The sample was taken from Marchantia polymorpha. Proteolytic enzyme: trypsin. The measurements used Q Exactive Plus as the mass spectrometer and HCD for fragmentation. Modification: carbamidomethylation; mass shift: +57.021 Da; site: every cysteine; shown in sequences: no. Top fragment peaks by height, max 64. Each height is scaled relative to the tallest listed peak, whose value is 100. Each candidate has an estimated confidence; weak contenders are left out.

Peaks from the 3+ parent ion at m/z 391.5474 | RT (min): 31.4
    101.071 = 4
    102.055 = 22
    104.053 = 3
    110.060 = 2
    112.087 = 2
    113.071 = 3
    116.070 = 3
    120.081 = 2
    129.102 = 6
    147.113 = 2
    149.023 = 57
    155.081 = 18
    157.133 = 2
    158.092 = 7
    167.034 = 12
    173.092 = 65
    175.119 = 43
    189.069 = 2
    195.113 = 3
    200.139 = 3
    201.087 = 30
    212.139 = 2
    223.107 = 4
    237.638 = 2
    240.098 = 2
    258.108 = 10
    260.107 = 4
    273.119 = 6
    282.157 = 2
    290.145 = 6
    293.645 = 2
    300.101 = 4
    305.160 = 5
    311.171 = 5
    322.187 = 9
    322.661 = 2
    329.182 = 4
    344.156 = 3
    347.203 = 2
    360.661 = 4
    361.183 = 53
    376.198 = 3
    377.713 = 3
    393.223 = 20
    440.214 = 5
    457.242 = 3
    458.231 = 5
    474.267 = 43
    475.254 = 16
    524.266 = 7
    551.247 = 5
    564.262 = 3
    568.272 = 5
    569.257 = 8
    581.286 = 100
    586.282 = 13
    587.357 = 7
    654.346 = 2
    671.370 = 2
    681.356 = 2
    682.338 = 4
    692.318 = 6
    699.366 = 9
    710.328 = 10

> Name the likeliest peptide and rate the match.
KAEEQLLADR
Est. probability: 99%
Close rivals: none close

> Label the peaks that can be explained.
* 175.119 = y1
* 290.145 = y2
* 361.183 = y3
* 474.267 = y4
* 237.638 = y4(2+)
* 282.157 = y7(3+)
* 200.139 = b2
* 329.182 = b3
* 586.282 = b5
* 293.645 = b5(2+)
* 699.366 = b6
* 158.092 = y1-NH3
* 273.119 = y2-NH3
* 344.156 = y3-NH3
* 457.242 = y4-NH3
* 311.171 = b3-H2O
* 440.214 = b4-H2O
* 568.272 = b5-H2O
* 569.257 = b5-NH3
* 681.356 = b6-H2O
* 682.338 = b6-NH3
* 671.370 = a6
* 101.071 = immonium Q
* 102.055 = immonium E
* 112.087 = immonium R-NH3